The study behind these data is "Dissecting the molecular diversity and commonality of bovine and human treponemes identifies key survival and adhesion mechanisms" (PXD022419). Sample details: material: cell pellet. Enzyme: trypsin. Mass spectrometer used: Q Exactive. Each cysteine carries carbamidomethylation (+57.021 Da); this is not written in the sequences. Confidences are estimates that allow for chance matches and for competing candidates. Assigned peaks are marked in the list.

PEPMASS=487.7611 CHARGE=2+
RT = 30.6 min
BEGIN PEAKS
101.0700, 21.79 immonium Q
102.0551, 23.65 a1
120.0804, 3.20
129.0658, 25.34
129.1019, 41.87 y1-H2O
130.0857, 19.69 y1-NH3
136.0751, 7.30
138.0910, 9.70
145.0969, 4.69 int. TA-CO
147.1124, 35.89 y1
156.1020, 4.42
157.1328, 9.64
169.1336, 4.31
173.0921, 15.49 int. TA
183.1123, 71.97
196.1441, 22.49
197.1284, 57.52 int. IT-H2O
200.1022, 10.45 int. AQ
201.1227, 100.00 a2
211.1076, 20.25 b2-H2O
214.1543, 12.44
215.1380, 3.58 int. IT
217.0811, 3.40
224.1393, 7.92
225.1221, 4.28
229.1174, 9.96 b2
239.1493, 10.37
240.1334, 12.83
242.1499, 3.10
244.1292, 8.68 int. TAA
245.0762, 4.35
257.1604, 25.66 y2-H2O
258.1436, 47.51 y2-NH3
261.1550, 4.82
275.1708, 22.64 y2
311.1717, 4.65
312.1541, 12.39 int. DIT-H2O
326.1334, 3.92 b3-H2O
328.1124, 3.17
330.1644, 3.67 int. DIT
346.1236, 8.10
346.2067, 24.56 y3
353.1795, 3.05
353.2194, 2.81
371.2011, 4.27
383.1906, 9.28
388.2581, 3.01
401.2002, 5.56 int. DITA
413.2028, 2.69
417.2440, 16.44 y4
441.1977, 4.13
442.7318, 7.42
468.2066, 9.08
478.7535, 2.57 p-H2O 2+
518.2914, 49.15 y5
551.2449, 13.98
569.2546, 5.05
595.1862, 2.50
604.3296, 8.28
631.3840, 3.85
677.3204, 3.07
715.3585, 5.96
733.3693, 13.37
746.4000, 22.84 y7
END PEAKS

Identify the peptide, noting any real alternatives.
EVDITAAQK
Posterior probability: 99%

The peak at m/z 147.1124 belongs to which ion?
The signal at m/z 147.1124 corresponds to y1, namely the last residue (K), charge 1+.

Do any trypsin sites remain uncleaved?
Zero missed sites.